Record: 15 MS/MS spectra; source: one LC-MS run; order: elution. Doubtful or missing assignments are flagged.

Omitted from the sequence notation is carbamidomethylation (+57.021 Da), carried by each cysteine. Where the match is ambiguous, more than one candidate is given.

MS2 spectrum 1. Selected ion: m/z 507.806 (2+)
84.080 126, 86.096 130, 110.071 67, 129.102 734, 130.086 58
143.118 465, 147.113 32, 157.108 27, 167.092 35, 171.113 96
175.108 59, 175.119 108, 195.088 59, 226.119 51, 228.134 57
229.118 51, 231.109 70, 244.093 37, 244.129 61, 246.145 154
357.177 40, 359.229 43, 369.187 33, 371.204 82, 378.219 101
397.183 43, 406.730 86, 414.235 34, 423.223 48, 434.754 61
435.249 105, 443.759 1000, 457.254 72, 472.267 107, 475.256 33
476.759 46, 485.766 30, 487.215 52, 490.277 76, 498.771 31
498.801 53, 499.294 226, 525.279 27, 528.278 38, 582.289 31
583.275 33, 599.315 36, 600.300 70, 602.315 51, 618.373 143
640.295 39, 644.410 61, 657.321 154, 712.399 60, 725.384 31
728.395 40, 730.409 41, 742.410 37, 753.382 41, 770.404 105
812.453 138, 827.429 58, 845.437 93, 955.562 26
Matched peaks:
y1 +K	147.11
y5	644.41
b3 +RVD	371.20
b5 +EV	599.32
b6 +I	712.40
b7(2+) +R	434.75
y1-H2O	129.10
y1-NH3	130.09
y6-NH3	742.41
b5-NH3	582.29
precursor-H2O(2+)	498.80
precursor-NH3(2+)	499.29
Imm-K-NH3	84.08
Imm-L/I	86.10
Proposed sequence: RVDEVIRK 90%
Modifications: none
Chemical formula: C43H79N15O13
Theoretical neutral mass: 1013.5982 Da
Cleavages seen: 4 of 7
Precursor neutral mass: 1013.597 Da
Order not shown by the fragments: R1-D3, E4-V5

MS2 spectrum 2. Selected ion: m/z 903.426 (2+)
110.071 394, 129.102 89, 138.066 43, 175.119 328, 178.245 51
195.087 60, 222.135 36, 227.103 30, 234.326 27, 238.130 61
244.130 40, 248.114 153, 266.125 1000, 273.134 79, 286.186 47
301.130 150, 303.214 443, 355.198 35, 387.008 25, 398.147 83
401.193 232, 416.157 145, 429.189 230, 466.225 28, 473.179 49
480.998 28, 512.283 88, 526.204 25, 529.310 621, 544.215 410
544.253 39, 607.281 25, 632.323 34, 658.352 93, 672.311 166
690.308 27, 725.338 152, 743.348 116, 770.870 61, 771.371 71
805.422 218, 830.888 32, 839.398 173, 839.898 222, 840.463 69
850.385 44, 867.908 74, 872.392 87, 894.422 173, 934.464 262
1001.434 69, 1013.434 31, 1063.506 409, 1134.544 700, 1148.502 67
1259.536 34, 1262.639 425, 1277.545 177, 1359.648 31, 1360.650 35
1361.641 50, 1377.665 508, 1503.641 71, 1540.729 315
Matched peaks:
y1 +R	175.12
y2 +K	303.21
y4 +PE	529.31
y5 +E	658.35
y6 +F	805.42
y7 +E	934.46
y8 +E	1063.51
y9 +A	1134.54
y10 +K	1262.64
y11 +D	1377.67
y12 +Y	1540.73
y12(2+)	770.87
y13(2+) +H	839.40
y14(2+) +G	867.91
b3 +AGH	266.13
b4 +Y	429.19
b5 +D	544.22
b6 +K	672.31
b7 +A	743.35
b8 +E	872.39
b9 +E	1001.43
b10 +F	1148.50
b11 +E	1277.55
b13 +PE	1503.64
y2-NH3	286.19
y4-NH3	512.28
y11-H2O	1359.65
y11-NH3	1360.65
y13-NH3(2+)	830.89
b3-H2O	248.11
b5-H2O	526.20
b7-H2O	725.34
b11-H2O	1259.54
a3	238.13
a4	401.19
precursor-H2O(2+)	894.42
GH internal	195.09
EP internal	227.10
DK internal	244.13
HY-CO internal	273.13
HY internal	301.13
PEK internal	355.20
HYD internal	416.16
GHYD internal	473.18
HYDK internal	544.25
Imm-H	110.07
y12(2+) 13C	771.37
y13(2+) 13C	839.90
Proposed sequence: AGHYDKAEEFEPEKR 99%
Modifications: none
Chemical formula: C79H116N22O27
Theoretical neutral mass: 1804.8380 Da
Cleavages seen: 13 of 14
Precursor neutral mass: 1804.837 Da
Order not shown by the fragments: P12-E13

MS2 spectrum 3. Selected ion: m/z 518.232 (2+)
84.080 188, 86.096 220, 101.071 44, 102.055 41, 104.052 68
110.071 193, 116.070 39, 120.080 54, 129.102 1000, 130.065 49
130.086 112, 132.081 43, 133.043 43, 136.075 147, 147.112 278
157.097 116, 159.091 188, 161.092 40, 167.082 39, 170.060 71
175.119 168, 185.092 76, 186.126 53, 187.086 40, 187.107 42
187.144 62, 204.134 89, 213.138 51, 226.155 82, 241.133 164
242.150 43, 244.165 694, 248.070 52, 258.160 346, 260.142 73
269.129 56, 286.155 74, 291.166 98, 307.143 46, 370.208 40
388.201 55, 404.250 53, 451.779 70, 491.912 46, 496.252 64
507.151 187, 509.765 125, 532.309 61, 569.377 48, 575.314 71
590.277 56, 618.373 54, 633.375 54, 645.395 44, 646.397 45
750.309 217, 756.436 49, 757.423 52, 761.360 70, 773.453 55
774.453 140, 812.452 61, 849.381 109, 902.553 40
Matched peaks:
y1 +K	147.11
y2 +P	244.17
y6	590.28
y7 +C	750.31
y8 +V	849.38
b2 +WV	286.16
y1-H2O	129.10
y1-NH3	130.09
y2-H2O	226.16
a2	258.16
Imm-K-NH3	84.08
Imm-C(cam)	133.04
Imm-W	159.09
Proposed sequence: WVCSSGDPK 99%
Modifications: only the fixed ones
Chemical formula: C44H66N12O15S
Theoretical neutral mass: 1034.4491 Da
Cleavages seen: 5 of 8
Precursor neutral mass: 1034.449 Da
Order not shown by the fragments: S4-D7
Probable second peptide in the scan: MKQIQISGK (2+, m/z 516.80): y2 204.13, b2 260.14, y3 291.17, b3 388.20, y4 404.25, y5 532.31, y6 645.40, y7 773.45

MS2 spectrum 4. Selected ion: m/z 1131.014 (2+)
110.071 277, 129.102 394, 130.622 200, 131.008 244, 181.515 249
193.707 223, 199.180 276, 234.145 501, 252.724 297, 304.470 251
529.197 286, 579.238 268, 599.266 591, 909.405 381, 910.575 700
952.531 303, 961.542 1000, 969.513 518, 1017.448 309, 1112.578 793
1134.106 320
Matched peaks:
y2 +SK	234.15
y5 +SYD	599.27
y7 +YF	909.41
y1-H2O	129.10
a2	199.18
Imm-H	110.07
Proposed sequence: IIGDNTNKHCQAYFSYDSK 60%
Precursor neutral mass: 2260.013 Da

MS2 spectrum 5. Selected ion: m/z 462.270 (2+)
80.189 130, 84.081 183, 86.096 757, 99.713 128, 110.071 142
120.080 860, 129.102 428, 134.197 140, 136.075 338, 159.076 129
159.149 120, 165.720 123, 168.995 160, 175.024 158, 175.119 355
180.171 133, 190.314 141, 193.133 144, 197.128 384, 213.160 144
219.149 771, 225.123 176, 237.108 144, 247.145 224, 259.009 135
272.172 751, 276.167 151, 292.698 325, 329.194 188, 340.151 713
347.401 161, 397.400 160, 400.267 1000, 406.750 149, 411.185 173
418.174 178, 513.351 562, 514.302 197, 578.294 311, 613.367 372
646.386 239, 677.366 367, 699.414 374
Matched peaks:
y1 +R	175.12
y2 +P	272.17
y3 +K	400.27
y4 +I	513.35
y5(2+) +A	292.70
y6 +D	699.41
y7(2+) +L	406.75
b2 +(-17.03)-QL	225.12
b3 +D	340.15
b4 +A	411.19
a2	197.13
Imm-K-NH3	84.08
Imm-L/I	86.10
Proposed sequence: (-17.03)-QLDAIKPR 99%
Modifications: cyclisation to pyroglutamate on the N-terminus
Chemical formula: C41H70N12O12
Theoretical neutral mass: 922.5236 Da
Cleavages seen: 7 of 7
Precursor neutral mass: 922.525 Da
Order not shown by the fragments: none

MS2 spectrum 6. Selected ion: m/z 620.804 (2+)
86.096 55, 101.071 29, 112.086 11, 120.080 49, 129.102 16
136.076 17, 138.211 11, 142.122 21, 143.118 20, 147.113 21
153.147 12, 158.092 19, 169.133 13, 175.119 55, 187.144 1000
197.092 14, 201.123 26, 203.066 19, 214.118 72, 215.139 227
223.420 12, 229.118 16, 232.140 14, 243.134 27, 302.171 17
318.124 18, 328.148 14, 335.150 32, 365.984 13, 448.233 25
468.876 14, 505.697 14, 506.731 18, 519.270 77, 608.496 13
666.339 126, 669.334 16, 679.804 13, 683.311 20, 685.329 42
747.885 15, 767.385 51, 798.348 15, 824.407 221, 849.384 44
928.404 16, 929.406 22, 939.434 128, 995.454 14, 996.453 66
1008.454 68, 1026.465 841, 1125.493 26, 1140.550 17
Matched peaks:
y1 +R	175.12
y2 +C	335.15
y3 +L	448.23
y4 +A	519.27
y5 +F	666.34
y6 +T	767.39
y7 +G	824.41
y8 +D	939.43
y9 +S	1026.47
b2 +TI	215.14
b3 +S	302.17
y1-NH3	158.09
y2-NH3	318.12
y9-H2O	1008.45
a2	187.14
IS internal	201.12
SD internal	203.07
Imm-L/I	86.10
Imm-R-NH3	112.09
Imm-F	120.08
Proposed sequence: TISDGTFALCR 99%
Modifications: only the fixed ones
Chemical formula: C52H85N15O18S
Theoretical neutral mass: 1239.5918 Da
Cleavages seen: 9 of 10
Precursor neutral mass: 1239.593 Da
Order not shown by the fragments: T1-I2

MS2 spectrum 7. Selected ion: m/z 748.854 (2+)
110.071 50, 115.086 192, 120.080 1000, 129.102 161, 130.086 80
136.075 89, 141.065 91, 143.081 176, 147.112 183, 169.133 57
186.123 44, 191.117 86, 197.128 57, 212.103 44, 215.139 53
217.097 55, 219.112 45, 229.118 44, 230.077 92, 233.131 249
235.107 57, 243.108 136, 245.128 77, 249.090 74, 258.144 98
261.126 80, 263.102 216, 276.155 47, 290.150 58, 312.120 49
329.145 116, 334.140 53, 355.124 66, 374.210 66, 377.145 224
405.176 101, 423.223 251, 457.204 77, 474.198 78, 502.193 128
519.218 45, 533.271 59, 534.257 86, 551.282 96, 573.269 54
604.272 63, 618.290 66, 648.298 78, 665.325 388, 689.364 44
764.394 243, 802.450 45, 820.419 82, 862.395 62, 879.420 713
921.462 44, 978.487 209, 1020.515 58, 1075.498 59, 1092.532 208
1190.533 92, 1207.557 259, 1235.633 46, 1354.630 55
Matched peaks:
y1 +K	147.11
y2 +E	276.16
y3 +F	423.22
y4 +Q	551.28
y5 +N	665.33
y6 +V	764.39
y7 +D	879.42
y8 +V	978.49
y9 +N	1092.53
y10 +D	1207.56
y11 +F	1354.63
b2 +AA	143.08
b3 +F	290.15
b4 +D	405.18
b5 +N	519.22
b6 +V	618.29
y1-H2O	129.10
y1-NH3	130.09
y2-H2O	258.14
y4-H2O	533.27
y4-NH3	534.26
y5-NH3	648.30
y7-NH3	862.40
y9-NH3	1075.50
y10-NH3	1190.53
b5-NH3	502.19
a2	115.09
AF-CO internal	191.12
AF internal	219.11
DN internal	230.08
FD-CO internal	235.11
NQ internal	243.11
FD internal	263.10
DNV internal	329.15
AFD internal	334.14
FDN internal	377.15
DVNQ internal	457.20
Imm-F	120.08
Proposed sequence: AAFDNVDVNQFEK 99%
Modifications: none
Chemical formula: C66H97N17O23
Theoretical neutral mass: 1495.6943 Da
Cleavages seen: 11 of 12
Precursor neutral mass: 1495.693 Da
Order not shown by the fragments: none

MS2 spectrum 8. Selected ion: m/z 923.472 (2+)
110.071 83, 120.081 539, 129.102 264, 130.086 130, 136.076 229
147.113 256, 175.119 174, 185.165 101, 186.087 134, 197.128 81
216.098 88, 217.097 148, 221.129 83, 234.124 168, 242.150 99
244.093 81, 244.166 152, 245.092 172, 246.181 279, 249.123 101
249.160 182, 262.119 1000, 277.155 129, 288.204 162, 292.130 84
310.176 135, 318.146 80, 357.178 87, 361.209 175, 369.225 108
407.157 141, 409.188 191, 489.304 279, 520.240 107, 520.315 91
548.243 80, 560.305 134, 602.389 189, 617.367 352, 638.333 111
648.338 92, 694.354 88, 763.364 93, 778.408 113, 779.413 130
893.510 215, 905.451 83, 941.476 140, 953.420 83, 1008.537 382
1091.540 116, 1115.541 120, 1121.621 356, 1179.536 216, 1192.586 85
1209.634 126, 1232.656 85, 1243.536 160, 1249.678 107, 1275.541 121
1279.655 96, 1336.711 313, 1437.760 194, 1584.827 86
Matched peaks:
y1 +K	147.11
y2 +V	246.18
y3 +D	361.21
y4 +K	489.30
y5 +I	602.39
y7 +YQ	893.51
y8 +D	1008.54
y9 +I	1121.62
y10 +Q	1249.68
y11 +S	1336.71
y12 +T	1437.76
y13 +F	1584.83
b2 +FN	262.12
b3 +F	409.19
y1-H2O	129.10
y1-NH3	130.09
y10-NH3	1232.66
b2-NH3	245.09
a2	234.12
SQ internal	216.10
FT-CO internal	221.13
QI internal	242.15
FT internal	249.12
YQ internal	292.13
QID internal	357.18
DYQ internal	407.16
QIDY internal	520.24
Imm-F	120.08
Imm-Y	136.08
Proposed sequence: FNFTSQIDYQIKDVK 99%
Modifications: none
Chemical formula: C85H128N20O26
Theoretical neutral mass: 1844.9309 Da
Cleavages seen: 12 of 14
Precursor neutral mass: 1844.929 Da
Order not shown by the fragments: F1-N2, Y9-Q10
Probable second peptide in the scan: VIEEGHLYIATPPLYK (2+, m/z 922.00): y2 310.18, y4 520.32, y5 617.37, b7 778.41, b8 941.48

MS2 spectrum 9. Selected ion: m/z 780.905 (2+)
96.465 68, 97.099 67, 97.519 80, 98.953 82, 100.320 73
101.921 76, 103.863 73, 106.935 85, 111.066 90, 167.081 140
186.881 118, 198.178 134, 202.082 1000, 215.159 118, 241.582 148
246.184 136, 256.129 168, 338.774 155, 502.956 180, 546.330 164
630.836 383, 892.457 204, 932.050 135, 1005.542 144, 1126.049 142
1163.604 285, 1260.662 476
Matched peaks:
y5	546.33
y8 +TNM	892.46
y9 +L	1005.54
y11 +SA	1163.60
y12 +P	1260.66
y12(2+)	630.84
b2 +SN	202.08
PSA internal	256.13
Proposed sequence: SNVPSALTNMANTIK 90%
Modifications: none
Chemical formula: C65H113N19O23S
Theoretical neutral mass: 1559.7977 Da
Cleavages seen: 6 of 14
Precursor neutral mass: 1559.795 Da
Order not shown by the fragments: S1-N2, S5-A6, T8-M10, A11-K15

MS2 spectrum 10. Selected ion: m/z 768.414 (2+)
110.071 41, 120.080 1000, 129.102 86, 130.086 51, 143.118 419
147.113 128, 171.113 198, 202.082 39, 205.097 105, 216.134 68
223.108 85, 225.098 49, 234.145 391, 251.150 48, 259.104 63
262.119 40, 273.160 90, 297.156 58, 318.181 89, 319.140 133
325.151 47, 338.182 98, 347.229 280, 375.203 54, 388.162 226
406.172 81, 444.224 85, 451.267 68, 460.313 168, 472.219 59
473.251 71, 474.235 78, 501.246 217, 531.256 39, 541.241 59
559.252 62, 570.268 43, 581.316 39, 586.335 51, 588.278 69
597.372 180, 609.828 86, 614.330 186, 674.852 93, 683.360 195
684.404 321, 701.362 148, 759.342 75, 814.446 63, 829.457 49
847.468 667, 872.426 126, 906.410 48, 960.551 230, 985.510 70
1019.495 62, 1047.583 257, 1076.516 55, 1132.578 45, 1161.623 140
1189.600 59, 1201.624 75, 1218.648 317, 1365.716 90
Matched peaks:
y1 +K	147.11
y2 +S	234.15
y3 +L	347.23
y4 +I	460.31
y5 +H	597.37
y6 +S	684.40
y7 +Y	847.47
y8 +I	960.55
y9 +S	1047.58
y10 +N	1161.62
y10(2+)	581.32
y11 +G	1218.65
y11(2+)	609.83
y12 +F	1365.72
y12(2+)	683.36
b2 +GL	171.11
b3 +F	318.18
b4 +G	375.20
b10	1076.52
b11 +I	1189.60
y1-H2O	129.10
y1-NH3	130.09
y2-H2O	216.13
y7-H2O	829.46
y11-NH3	1201.62
y12-NH3(2+)	674.85
b5-NH3	472.22
b6-NH3	559.25
a2	143.12
NS internal	202.08
FG internal	205.10
SH internal	225.10
HI internal	251.15
GNS internal	259.10
FGN internal	319.14
SHI internal	338.18
YSH internal	388.16
FGNS internal	406.17
SHIL internal	451.27
IYSH internal	501.25
Imm-H	110.07
Imm-F	120.08
Proposed sequence: GLFGNSIYSHILSK 99%
Modifications: none
Chemical formula: C71H110N18O20
Theoretical neutral mass: 1534.8144 Da
Cleavages seen: 12 of 13
Precursor neutral mass: 1534.813 Da
Order not shown by the fragments: G1-L2

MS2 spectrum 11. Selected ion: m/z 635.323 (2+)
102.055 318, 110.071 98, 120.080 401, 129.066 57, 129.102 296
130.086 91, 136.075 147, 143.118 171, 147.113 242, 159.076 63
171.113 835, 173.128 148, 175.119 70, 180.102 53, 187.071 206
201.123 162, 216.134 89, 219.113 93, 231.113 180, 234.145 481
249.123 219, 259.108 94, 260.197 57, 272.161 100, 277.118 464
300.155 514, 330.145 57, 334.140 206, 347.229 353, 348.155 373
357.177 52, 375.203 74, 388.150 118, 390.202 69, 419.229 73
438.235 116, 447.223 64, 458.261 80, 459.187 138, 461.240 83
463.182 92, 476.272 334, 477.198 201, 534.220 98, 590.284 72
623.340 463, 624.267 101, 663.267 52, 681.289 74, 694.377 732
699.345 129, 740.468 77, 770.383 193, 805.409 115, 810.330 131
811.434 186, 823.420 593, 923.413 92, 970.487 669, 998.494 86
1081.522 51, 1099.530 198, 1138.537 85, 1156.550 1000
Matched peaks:
y1 +K	147.11
y2 +S	234.15
y3 +I	347.23
y4 +E	476.27
y5 +F	623.34
y6 +A	694.38
y7 +E	823.42
y8 +F	970.49
y9 +E	1099.53
y10 +G	1156.55
b2 +IG	171.11
b3 +E	300.16
b4 +F	447.22
b8	923.41
y1-H2O	129.10
y1-NH3	130.09
y2-H2O	216.13
y4-H2O	458.26
y7-H2O	805.41
y9-H2O	1081.52
y10-H2O	1138.54
a2	143.12
a3	272.16
a4	419.23
GE-CO internal	159.08
IS-CO internal	173.13
GE internal	187.07
IS internal	201.12
AF internal	219.11
EF-CO internal	249.12
EF-H2O internal	259.11
EF internal	277.12
FEA-H2O internal	330.15
GEF internal	334.14
FEA internal	348.16
FEI internal	390.20
AFEI internal	461.24
GEFE internal	463.18
EFEA internal	477.20
Imm-E	102.06
Imm-F	120.08
Proposed sequence: IGEFEAFEISK 99%
Modifications: none
Chemical formula: C59H88N12O19
Theoretical neutral mass: 1268.6289 Da
Cleavages seen: 10 of 10
Precursor neutral mass: 1268.631 Da
Order not shown by the fragments: none

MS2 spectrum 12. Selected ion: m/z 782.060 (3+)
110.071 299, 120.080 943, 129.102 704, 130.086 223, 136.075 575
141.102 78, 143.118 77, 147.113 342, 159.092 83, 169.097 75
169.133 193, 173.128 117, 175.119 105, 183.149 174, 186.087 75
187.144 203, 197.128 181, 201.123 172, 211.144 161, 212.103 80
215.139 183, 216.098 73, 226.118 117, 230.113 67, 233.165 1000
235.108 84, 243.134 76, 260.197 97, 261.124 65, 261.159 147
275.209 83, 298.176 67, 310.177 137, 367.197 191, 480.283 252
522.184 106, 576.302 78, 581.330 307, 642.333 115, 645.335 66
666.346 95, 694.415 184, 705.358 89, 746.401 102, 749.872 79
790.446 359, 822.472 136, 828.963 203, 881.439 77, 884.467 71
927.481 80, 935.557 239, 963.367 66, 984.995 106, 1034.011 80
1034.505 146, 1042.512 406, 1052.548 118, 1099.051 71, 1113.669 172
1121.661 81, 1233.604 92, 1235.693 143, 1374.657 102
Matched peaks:
y1 +K	147.11
y2 +Y	310.18
y3 +G	367.20
y4 +L	480.28
y5 +T	581.33
y6 +I	694.42
y7 +Q	822.47
y8 +L	935.56
y10 +SV	1121.66
y11 +N	1235.69
y17(2+)	927.48
y18(2+) +D	985.00
y19(2+) +D	1042.51
y20(2+) +I	1099.05
b2 +FI	261.16
y1-H2O	129.10
y1-NH3	130.09
b9-H2O	963.37
a2	233.17
IT-CO internal	187.14
IT-H2O internal	197.13
IT internal	215.14
Imm-F	120.08
Imm-Y	136.08
Proposed sequence: FIDDSDSNSKNSVLQITLGYK 99%
Modifications: none
Chemical formula: C102H162N26O37
Theoretical neutral mass: 2343.1594 Da
Cleavages seen: 14 of 20
Precursor neutral mass: 2343.158 Da
Order not shown by the fragments: S5-K10, S12-V13

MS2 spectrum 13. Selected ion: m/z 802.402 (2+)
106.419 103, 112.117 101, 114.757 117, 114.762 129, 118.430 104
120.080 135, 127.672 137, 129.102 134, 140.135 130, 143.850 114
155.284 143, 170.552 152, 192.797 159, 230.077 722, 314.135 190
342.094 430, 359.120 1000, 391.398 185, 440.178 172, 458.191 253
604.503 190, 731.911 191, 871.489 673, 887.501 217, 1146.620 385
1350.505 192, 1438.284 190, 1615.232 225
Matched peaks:
y8	871.49
y10 +FQ	1146.62
b2 +DN	230.08
b3 +E	359.12
b4 +V	458.19
y1-H2O	129.10
b3-NH3	342.09
b4-H2O	440.18
PTD internal	314.14
Imm-F	120.08
Proposed sequence: DNEVFQPTDLINAK 90%
Modifications: none
Chemical formula: C70H110N18O25
Theoretical neutral mass: 1602.7890 Da
Cleavages seen: 4 of 13
Precursor neutral mass: 1602.789 Da
Order not shown by the fragments: D1-N2, F5-Q6, P7-K14

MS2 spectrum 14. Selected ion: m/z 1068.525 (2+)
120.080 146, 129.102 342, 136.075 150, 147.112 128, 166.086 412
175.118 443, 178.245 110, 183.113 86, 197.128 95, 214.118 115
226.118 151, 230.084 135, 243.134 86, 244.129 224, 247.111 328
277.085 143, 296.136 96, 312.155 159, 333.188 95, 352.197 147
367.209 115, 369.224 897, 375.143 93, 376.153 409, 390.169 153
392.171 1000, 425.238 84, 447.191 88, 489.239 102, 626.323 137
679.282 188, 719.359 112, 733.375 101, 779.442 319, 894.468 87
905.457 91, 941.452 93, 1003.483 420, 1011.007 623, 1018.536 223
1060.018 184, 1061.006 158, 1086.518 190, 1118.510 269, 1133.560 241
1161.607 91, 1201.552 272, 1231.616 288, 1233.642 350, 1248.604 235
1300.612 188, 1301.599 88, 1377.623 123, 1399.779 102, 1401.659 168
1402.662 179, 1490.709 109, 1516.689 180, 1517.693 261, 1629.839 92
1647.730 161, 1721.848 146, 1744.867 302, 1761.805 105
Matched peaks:
y1 +R	175.12
y3 +GC	392.17
y6 +TAD	679.28
y8 +LI	905.46
y9 +I	1018.54
y10 +D	1133.56
y12 +ED	1377.62
y13 +I	1490.71
y18(2+)	1011.01
b9	1003.48
b10 +D	1118.51
b15	1629.84
b16 +D	1744.87
y3-NH3	375.14
precursor-NH3(2+)	1060.02
Imm-F	120.08
Proposed sequence: DFGGIRIEDDILITADGCR 99%
Modifications: only the fixed ones
Chemical formula: C90H146N26O32S
Theoretical neutral mass: 2135.0317 Da
Cleavages seen: 10 of 18
Precursor neutral mass: 2135.035 Da
Order not shown by the fragments: F2-R6, E8-D9, T14-A15, G17-C18

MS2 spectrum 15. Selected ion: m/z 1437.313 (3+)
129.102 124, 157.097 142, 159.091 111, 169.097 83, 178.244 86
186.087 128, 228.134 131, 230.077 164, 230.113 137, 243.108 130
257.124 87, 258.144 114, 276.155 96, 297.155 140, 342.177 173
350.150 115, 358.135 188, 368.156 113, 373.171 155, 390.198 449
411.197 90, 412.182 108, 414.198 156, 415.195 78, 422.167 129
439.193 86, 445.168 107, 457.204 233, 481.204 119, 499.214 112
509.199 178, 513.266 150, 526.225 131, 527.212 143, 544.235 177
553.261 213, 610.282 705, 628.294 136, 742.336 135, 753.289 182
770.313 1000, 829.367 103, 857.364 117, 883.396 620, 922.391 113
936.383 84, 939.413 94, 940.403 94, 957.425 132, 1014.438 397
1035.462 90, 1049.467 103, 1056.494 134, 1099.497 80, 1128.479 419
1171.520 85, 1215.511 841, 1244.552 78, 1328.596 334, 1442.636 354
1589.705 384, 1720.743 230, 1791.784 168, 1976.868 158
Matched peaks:
y2 +EK	276.16
y3 +N	390.20
y4 +Y	553.26
y5 +G	610.28
y6 +C	770.31
y7 +L	883.40
y8 +M	1014.44
y9 +N	1128.48
y10 +S	1215.51
y11 +L	1328.60
y12 +N	1442.64
y13 +F	1589.71
y14 +M	1720.74
y15 +A	1791.78
y17 +GQ	1976.87
b2 +VG	157.10
b3 +A	228.13
b4 +N	342.18
b5 +D	457.20
b6 +S	544.24
b8 +PT	742.34
b9 +S	829.37
b10 +Q	957.43
b11 +V	1056.49
b12 +D	1171.52
y2-H2O	258.14
y3-NH3	373.17
y6-NH3	753.29
y8-NH3(2+)	499.21
y21-NH3(2+)	1244.55
b5-H2O	439.19
b6-H2O	526.23
b6-NH3	527.21
b10-H2O	939.41
b10-NH3	940.40
a2	129.10
AN internal	186.09
ND internal	230.08
TQ internal	230.11
GAN internal	243.11
GQA internal	257.12
YW internal	350.15
GAND internal	358.14
PTSQ internal	414.20
TQGQ internal	415.20
PTSQV internal	513.27
PTSQVD internal	628.29
Imm-W	159.09
Proposed sequence: VGANDSPTSQVDNDNKYWITQGQAMFNLSNMLCGYNEK 98%
Modifications: only the fixed ones
Chemical formula: C183H277N51O64S3
Theoretical neutral mass: 4308.9151 Da
Cleavages seen: 25 of 37
Precursor neutral mass: 4308.917 Da
Order not shown by the fragments: V1-G2, P7-T8, N13-Q21, G22-Q23, E37-K38

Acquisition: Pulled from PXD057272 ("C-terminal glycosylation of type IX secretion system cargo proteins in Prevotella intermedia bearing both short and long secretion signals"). organism=Prevotella intermedia ATCC 25611 = DSM 20706. Recorded for this sample: strain: ATCC 25611; medium: brain-heart infusion and tryptic soy broth with hemin, vitamin K and cysteine; time: 24 h growth. Enzymatic digestion was performed using trypsin. Instrument of acquisition: Orbitrap Fusion Lumos.